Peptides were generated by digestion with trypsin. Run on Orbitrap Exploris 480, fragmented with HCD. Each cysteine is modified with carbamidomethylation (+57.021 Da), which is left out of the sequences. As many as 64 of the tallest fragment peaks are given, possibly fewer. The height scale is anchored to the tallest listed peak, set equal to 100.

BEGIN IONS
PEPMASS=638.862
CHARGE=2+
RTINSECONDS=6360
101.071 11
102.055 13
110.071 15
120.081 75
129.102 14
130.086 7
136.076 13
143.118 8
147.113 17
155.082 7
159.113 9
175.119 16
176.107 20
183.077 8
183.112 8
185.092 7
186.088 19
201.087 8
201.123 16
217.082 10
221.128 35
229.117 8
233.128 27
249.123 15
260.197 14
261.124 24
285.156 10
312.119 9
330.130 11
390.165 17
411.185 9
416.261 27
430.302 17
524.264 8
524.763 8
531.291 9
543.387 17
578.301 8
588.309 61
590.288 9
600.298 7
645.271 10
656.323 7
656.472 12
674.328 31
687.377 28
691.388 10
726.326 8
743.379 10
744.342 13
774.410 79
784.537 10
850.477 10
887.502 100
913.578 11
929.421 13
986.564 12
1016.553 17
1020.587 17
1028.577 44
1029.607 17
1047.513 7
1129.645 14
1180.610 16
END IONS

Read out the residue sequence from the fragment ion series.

Precursor: m/z 638.862; charge: 2+; neutral mass: 1275.709 Da.

y ladder, read from the C-terminal end, beginning with water plus a proton (19.018):
y1 147.113: +128.095 = K
y2 260.197: +113.084 = L/I
y4 430.302: +170.105 = a gap that could be A + V, or G + L/I
y5 543.387: +113.085 = L/I
y6 656.472: +113.085 = L/I
y7 784.537: +128.065 = Q
y8 913.578: +129.041 = E
y10 1129.645: +216.067 = a gap that could be D + T, or E + S
Whole peptide (MH+) minus the last y ion: 147.07 = F

Combined: F[gap 216.067]EQLL[gap 170.105]LK. These steps give only the mass of each gap. Read L as L or I.

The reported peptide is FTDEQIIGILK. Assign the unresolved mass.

216.067: TD, 216.075 by calculation
170.105: GI, 170.106 by calculation
Calculated mass 1275.707 Da; observed 1275.709 Da.

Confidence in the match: firm
Peaks accounted for: imm(F) 120.08; a2 221.13; y1 147.11; y4 430.30; y5 543.39; b2 249.12; y2 260.20; y10 1129.65; y1-18 129.10; imm(E) 102.06; y6 656.47; y8 913.58; imm(Q) 101.07; y7 784.54; y1-17 130.09
Another precursor seems to contribute: EAEVSEVGQVLSVGDGIAR (3+, m/z 639.00): y1 175.12; b2 201.09; b3 330.13; y4 416.26; y5 531.29; y6 588.31; b6 645.27; y7 687.38; b7 744.34; y8 774.41; b9 929.42; y10 986.56